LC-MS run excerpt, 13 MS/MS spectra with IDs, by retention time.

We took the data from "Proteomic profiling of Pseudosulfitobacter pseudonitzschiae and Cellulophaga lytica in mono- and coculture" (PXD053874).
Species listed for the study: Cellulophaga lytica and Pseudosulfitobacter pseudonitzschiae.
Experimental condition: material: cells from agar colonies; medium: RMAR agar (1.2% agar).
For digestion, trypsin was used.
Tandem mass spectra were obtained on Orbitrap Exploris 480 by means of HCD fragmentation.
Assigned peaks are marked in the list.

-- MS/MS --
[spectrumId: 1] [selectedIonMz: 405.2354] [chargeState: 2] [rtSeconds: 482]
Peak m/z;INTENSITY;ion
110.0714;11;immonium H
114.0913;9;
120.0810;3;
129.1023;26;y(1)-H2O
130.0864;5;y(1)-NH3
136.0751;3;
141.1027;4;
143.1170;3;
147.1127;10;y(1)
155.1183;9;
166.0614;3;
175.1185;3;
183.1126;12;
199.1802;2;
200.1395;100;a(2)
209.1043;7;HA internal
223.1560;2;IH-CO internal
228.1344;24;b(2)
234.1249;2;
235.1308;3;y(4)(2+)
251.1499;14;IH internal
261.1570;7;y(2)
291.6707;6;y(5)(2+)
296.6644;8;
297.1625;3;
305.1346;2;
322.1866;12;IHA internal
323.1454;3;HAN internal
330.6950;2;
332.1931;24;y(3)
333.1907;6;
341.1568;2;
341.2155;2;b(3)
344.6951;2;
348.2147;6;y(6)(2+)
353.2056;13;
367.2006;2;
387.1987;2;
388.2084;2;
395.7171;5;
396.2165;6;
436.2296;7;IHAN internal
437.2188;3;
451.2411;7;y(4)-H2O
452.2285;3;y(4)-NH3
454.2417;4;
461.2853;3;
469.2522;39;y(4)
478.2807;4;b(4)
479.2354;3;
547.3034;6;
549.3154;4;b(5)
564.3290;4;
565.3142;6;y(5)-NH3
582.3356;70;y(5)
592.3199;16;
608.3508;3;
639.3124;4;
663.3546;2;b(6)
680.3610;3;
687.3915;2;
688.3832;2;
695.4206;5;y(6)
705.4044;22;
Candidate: NIIHANK
Reliability: 0.99
Share of listed intensity explained: 69%
Order not shown by the fragments: none

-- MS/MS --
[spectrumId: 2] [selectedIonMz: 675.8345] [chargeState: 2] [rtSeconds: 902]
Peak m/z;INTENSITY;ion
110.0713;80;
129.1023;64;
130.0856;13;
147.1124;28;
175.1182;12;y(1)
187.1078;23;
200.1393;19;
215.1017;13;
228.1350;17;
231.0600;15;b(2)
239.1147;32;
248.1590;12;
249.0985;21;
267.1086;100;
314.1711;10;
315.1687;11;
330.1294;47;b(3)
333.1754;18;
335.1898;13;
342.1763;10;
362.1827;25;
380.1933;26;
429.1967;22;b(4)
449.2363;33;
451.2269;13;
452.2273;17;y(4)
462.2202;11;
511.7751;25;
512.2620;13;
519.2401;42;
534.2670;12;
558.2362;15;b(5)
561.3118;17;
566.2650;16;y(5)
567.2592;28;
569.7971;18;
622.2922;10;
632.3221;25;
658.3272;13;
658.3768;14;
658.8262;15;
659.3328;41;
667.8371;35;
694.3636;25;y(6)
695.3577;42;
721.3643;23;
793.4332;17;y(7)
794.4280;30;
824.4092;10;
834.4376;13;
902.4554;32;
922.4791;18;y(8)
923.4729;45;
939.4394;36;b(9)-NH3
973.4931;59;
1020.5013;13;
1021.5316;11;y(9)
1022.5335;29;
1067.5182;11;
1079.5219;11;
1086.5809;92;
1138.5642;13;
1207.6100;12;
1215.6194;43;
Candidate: DDVVEVKNGYGR
Reliability: 0.90
Share of listed intensity explained: 15%
Order not shown by the fragments: G9-G11

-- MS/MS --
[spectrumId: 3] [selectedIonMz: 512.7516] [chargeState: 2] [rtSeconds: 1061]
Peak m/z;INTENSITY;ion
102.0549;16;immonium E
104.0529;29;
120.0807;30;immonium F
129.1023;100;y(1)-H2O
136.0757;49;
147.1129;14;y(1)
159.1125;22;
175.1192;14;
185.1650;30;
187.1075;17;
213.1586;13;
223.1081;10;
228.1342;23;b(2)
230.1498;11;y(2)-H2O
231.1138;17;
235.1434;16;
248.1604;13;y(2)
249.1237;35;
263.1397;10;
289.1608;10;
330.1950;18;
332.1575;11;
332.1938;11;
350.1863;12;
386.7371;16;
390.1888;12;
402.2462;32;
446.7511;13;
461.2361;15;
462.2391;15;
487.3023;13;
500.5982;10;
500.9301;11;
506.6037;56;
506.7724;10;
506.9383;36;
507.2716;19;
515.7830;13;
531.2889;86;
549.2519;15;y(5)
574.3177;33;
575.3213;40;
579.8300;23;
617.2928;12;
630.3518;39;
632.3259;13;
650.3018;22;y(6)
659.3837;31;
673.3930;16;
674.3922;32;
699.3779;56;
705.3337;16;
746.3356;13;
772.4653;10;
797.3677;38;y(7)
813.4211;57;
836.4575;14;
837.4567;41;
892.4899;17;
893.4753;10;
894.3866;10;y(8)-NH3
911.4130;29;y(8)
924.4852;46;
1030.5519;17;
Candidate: INFTEGDTK
Reliability: 0.90
Share of listed intensity explained: 21%
Order not shown by the fragments: E5-D7
Probable second peptide in the scan: VSYVIEQGK [z=2] - 187.11 b(2) | 332.19 y(3) | 461.24 y(4) | 574.32 y(5) | 673.39 y(6) | 836.46 y(7)

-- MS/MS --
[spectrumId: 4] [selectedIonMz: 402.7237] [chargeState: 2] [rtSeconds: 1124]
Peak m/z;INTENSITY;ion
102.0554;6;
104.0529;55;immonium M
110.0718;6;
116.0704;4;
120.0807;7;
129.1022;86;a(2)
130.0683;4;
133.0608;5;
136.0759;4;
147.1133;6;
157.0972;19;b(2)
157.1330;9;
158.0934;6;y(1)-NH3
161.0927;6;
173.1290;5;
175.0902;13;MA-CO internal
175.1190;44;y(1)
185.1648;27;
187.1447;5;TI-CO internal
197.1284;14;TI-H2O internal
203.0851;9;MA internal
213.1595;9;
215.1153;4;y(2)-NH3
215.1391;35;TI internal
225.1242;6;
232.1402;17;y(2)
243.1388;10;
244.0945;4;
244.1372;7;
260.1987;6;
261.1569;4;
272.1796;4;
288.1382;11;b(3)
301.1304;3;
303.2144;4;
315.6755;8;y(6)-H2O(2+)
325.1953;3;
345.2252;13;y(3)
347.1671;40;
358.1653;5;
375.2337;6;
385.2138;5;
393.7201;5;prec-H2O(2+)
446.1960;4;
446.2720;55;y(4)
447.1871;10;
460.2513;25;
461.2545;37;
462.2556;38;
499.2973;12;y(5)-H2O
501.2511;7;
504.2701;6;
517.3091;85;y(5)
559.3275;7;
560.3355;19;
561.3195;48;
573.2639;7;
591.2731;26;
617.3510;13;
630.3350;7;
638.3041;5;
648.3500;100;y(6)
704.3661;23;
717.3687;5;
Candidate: GVMATIGR
Reliability: 0.99
Share of listed intensity explained: 55%
Order not shown by the fragments: G1-V2

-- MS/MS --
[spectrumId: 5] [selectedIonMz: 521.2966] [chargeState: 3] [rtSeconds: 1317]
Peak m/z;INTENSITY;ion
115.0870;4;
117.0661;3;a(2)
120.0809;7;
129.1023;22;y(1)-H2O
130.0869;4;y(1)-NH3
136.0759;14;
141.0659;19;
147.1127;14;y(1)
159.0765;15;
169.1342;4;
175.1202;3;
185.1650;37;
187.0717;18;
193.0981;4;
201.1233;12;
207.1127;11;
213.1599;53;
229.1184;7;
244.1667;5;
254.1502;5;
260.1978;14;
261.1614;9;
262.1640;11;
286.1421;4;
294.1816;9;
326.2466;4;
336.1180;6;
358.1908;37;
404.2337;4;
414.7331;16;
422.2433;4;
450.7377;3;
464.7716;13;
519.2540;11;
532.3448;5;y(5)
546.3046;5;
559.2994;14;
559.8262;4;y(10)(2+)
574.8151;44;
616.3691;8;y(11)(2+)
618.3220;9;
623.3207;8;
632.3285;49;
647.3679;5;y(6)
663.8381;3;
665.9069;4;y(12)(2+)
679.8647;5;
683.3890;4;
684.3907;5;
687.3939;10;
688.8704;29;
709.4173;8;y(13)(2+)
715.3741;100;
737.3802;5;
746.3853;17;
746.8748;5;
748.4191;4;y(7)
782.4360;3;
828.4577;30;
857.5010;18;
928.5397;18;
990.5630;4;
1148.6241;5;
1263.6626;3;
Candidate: GSSVIKELTDTGKVK
Reliability: 0.90
Share of listed intensity explained: 10%
Order not shown by the fragments: G1-S2, K6-L8, T11-V14
Probable second peptide in the scan: ADLDGYAGLKHQFK [z=3] - 187.07 b(2) | 294.18 y(2) | 422.24 y(3) | 559.30 y(4) | 687.39 y(5) | 857.50 y(7) | 928.54 y(8) | 1148.62 y(10)

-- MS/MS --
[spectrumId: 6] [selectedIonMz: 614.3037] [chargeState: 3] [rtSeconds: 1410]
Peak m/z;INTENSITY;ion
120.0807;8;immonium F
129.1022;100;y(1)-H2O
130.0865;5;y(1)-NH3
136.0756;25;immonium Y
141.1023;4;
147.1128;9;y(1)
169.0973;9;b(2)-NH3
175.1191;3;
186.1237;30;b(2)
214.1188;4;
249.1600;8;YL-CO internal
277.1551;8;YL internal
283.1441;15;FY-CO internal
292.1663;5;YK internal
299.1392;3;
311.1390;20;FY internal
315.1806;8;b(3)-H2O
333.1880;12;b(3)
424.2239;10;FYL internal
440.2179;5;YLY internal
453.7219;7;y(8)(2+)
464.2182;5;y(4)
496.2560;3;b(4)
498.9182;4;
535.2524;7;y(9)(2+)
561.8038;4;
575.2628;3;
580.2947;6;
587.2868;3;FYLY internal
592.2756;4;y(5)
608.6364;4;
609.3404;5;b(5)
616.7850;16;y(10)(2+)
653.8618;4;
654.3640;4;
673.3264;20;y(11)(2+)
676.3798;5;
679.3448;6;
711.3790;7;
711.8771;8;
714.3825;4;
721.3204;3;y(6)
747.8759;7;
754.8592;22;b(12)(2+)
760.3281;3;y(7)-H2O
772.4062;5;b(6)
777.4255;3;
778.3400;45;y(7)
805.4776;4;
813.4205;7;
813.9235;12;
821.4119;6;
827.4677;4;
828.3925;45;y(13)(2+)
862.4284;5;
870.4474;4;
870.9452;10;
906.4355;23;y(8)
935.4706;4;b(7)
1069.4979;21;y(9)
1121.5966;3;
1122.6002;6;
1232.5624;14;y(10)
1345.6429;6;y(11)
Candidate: GKFYLYYKGEQMGEK
Reliability: 0.99
Share of listed intensity explained: 79%
Order not shown by the fragments: G1-K2, G13-E14

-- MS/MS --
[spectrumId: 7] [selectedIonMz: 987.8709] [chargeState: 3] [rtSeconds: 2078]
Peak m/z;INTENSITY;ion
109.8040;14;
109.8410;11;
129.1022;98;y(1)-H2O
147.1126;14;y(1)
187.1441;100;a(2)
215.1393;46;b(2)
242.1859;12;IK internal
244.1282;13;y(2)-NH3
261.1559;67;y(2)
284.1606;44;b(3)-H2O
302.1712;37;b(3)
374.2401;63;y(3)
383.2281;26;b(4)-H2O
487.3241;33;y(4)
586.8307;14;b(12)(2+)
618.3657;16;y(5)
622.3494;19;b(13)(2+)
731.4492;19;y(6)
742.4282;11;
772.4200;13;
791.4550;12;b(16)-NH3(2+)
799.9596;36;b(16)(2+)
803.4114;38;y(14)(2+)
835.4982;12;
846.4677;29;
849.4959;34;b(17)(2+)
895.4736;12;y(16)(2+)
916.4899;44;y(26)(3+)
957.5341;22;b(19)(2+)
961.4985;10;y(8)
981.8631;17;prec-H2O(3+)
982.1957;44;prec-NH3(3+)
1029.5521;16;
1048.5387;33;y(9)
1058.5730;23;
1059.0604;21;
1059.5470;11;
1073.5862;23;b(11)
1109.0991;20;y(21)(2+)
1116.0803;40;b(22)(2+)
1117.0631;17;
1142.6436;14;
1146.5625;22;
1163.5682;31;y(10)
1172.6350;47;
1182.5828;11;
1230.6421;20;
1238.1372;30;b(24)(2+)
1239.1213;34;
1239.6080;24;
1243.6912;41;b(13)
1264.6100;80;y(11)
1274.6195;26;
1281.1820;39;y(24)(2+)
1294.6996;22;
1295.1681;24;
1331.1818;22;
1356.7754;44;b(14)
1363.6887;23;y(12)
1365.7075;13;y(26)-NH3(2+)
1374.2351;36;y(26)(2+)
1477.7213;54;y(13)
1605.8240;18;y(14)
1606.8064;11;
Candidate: TISVTDKTGGLVAIKNVTDSDDLMIINK
Reliability: 0.99
Share of listed intensity explained: 76%
Order not shown by the fragments: T1-I2, T5-K7, T8-L11

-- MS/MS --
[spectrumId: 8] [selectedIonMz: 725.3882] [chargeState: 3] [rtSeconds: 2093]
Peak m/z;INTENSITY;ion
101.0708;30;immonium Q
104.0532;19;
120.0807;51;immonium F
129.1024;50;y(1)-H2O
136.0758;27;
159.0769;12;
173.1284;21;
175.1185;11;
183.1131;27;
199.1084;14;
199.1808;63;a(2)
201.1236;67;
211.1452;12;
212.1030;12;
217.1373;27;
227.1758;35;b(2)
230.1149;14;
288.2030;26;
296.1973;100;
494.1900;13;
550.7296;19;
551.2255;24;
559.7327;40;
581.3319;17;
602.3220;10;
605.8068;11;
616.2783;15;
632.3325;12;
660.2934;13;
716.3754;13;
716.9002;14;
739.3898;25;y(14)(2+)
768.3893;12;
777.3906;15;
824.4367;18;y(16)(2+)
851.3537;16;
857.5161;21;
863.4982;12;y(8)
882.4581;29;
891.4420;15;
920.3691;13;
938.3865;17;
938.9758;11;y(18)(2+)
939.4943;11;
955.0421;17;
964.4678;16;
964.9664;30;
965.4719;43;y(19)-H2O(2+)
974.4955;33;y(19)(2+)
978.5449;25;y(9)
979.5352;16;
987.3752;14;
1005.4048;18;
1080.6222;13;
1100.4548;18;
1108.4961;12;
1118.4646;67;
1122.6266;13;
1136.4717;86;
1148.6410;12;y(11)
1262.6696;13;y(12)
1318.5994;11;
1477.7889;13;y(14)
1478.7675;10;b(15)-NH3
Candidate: ILANDGISQNGIDALEKAGFK
Reliability: 0.90
Share of listed intensity explained: 29%
Order not shown by the fragments: N4-D5, G6-I7, S8-Q9, G11-I12, A14-K21

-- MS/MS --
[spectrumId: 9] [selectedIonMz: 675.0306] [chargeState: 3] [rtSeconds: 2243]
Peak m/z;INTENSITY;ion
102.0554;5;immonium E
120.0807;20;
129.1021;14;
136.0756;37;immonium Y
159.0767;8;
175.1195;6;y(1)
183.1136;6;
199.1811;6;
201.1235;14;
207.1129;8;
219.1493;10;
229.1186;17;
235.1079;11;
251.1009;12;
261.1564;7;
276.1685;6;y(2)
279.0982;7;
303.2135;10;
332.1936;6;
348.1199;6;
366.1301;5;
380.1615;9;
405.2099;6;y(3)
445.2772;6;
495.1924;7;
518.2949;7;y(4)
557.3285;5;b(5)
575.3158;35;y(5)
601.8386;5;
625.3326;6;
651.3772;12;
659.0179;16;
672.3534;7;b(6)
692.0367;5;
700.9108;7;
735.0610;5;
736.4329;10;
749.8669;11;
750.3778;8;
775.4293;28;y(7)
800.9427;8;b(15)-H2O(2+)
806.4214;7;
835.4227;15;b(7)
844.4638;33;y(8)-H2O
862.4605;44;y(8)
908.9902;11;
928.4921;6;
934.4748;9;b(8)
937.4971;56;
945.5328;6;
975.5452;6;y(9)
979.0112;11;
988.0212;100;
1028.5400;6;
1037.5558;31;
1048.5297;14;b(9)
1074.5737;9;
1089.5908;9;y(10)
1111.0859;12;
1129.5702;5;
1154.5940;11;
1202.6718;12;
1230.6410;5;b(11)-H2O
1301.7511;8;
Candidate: TKDLVDYVNLSVTGIETR
Reliability: 0.99
Share of listed intensity explained: 34%
Order not shown by the fragments: T1-V5, V12-T13
Probable second peptide in the scan: IDYSFVTGESEAVVKESGDKILAGGK [z=4] - 229.12 b(2) | 261.16 y(3) | 332.19 y(4) | 445.28 y(5) | 945.53 y(10) | 1074.57 y(11) | 1202.67 y(12)

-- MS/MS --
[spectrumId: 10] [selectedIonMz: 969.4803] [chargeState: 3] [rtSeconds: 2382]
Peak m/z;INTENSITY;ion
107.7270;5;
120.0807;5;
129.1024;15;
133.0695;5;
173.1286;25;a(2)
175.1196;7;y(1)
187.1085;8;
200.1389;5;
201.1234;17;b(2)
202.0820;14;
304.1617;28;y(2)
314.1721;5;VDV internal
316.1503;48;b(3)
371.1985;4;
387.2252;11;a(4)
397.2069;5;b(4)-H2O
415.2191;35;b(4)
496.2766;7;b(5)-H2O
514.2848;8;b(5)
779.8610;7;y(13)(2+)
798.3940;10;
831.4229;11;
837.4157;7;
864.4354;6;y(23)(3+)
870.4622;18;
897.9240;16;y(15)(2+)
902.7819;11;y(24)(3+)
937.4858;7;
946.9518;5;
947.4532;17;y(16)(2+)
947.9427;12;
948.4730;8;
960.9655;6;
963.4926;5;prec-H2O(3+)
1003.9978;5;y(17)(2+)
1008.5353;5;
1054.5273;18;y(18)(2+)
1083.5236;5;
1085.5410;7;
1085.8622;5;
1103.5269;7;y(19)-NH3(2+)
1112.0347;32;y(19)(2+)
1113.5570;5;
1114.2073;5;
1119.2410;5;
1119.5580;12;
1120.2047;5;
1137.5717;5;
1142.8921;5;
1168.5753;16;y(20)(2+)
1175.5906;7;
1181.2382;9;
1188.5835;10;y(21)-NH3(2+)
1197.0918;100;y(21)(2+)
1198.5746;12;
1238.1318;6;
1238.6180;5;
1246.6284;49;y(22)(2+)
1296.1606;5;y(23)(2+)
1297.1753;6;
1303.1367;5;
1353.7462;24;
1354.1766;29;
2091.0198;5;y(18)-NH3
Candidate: TVDVVGLDTLVHVANGIRENC[+71.0371]PNDER
Reliability: 0.90

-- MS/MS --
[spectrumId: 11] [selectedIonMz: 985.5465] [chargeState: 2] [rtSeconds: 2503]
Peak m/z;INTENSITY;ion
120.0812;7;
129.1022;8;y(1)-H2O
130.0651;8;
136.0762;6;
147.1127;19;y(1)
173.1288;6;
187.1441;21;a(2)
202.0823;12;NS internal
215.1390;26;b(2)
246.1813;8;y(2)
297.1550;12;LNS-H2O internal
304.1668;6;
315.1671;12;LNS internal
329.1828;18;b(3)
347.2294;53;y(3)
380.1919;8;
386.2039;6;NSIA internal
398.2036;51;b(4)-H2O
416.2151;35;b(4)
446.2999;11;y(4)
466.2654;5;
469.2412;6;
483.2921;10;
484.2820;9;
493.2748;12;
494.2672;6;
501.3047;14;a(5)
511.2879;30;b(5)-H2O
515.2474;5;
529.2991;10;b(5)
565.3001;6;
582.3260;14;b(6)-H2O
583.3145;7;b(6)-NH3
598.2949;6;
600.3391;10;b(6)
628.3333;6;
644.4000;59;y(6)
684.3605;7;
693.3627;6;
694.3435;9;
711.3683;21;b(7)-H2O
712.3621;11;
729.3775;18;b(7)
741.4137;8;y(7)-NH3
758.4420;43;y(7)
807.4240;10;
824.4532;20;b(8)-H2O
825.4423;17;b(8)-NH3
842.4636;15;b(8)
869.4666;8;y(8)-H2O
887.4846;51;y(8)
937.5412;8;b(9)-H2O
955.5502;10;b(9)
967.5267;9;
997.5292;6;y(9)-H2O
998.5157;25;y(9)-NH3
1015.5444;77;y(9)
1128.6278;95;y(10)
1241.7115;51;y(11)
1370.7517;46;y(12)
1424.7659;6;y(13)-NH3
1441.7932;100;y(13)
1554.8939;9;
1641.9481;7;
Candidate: TLNSIAELLQENPTVTVK
Reliability: 0.99
Share of listed intensity explained: 86%
Order not shown by the fragments: T1-L2, P13-T14

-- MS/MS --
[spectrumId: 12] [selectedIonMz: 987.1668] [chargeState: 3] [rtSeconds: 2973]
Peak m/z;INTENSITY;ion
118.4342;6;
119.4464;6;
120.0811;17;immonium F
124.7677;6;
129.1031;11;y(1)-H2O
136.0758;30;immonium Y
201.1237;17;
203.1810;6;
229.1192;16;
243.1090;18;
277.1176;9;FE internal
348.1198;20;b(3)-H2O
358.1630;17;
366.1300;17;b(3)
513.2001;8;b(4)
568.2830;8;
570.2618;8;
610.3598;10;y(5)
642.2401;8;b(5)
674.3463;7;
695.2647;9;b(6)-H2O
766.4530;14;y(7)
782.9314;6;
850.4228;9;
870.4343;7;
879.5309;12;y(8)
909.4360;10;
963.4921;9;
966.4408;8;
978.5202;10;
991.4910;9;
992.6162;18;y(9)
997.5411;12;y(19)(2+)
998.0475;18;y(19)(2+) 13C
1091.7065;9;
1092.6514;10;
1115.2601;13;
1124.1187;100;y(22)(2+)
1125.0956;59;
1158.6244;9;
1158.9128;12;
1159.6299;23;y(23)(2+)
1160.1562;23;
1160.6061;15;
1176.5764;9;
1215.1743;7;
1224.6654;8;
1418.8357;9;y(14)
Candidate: DSYFEAPGVAQDFNGQAAVILGVFSTKK
Reliability: 0.90
Share of listed intensity explained: 49%
Order not shown by the fragments: D1-Y3, P7-V9, A10-N14, G15-V19, G22-V23, F24-K28

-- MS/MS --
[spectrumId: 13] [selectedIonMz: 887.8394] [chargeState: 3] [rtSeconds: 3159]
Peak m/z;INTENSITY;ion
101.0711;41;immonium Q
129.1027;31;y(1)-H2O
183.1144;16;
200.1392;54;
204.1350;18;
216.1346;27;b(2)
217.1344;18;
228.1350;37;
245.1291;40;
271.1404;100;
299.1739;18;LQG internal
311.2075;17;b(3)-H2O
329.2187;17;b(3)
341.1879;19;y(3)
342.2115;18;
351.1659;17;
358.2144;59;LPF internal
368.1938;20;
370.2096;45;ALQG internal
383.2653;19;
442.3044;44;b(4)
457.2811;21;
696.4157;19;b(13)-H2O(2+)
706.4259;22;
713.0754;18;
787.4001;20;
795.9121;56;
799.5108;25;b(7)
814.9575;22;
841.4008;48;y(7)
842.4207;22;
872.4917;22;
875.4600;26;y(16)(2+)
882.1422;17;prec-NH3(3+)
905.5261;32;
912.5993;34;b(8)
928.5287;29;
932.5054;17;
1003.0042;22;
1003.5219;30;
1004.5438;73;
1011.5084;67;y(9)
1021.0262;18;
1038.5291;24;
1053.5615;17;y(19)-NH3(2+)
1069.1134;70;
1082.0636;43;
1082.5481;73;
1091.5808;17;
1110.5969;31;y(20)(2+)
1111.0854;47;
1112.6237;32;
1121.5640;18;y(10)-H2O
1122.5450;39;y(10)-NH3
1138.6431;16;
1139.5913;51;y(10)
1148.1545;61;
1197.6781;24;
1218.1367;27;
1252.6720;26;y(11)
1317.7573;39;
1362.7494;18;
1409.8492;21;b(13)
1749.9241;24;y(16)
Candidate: SKLLPFILPELSALQGIEEIEGHK
Reliability: 0.90
Share of listed intensity explained: 38%
Order not shown by the fragments: S1-K2, P5-I7, P9-A13, G16-I17, E18-E21, G22-K24